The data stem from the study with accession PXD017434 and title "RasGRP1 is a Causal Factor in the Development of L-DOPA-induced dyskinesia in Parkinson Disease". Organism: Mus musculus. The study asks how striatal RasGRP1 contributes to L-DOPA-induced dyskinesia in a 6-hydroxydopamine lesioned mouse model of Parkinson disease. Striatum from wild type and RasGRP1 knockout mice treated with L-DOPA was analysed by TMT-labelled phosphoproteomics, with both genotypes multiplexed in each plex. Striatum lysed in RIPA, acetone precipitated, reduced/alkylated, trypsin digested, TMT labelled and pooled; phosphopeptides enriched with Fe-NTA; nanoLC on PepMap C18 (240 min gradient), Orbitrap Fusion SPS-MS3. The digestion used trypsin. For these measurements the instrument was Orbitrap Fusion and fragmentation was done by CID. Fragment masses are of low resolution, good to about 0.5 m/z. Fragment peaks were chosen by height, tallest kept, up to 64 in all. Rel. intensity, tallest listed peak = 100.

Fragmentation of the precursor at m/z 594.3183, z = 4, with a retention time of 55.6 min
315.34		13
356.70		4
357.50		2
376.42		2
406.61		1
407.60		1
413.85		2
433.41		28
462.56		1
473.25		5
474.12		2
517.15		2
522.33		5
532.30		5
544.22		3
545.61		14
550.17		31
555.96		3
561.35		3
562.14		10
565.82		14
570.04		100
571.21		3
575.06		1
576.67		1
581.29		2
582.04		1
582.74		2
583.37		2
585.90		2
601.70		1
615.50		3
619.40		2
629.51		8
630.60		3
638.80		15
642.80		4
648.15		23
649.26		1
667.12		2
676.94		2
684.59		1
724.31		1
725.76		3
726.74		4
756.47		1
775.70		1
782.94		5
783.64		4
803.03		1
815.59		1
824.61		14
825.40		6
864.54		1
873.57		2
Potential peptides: {"[TMT6plex]-K[TMT6plex]RS[Phospho]PTENVNT[Phospho]PVGK[TMT6plex]": "good", "[TMT6plex]-K[TMT6plex]RSPT[Phospho]ENVNT[Phospho]PVGK[TMT6plex]": "speculative"}
Mods: a TMT 6/10/11-plex tag on the N-terminus, a TMT 6/10/11-plex tag on K1, phosphorylation on S3, phosphorylation on T10 and a TMT 6/10/11-plex tag on K14
Mass error: +0.6 ppm
Bond coverage: 4 of 13
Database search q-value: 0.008
Protein match: MAP kinase-activating death domain protein (Madd, Q80U28)
Species: Mus musculus
Fragment annotation under the best match: y4++ 315.34 | y5-H3PO4++ 356.70 | y2 433.41 | y3 532.30 | b10-H3PO4+++ 550.17 | prec-H3PO4++++ 570.04 | y4 629.51 | y4 M+1 630.60 | b12+++ 648.15 | b9++ 782.94 | b10-H3PO4++ 824.61